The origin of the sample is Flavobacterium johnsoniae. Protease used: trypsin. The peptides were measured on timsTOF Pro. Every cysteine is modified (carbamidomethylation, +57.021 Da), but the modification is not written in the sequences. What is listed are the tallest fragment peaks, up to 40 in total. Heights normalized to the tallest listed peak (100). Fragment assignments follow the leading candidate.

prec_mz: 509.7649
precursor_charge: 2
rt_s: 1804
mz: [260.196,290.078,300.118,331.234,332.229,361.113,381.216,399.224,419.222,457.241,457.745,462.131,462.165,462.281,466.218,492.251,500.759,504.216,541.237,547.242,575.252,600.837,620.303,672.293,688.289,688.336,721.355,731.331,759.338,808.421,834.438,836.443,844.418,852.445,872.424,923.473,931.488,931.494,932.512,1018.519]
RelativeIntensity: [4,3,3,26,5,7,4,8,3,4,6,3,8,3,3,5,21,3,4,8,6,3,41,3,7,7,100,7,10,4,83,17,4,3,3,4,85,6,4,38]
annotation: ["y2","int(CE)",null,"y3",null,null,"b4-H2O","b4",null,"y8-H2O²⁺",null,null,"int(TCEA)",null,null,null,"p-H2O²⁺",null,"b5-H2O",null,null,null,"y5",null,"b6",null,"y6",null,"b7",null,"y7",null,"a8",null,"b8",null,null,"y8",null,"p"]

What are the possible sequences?
SPLTCEALK
Conf.: 99%

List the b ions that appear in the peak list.
b4, b6, b7 and b8.

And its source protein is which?
DNA-directed RNA polymerase subunit beta' (rpoC, A5FIJ4), residues 899 to 907.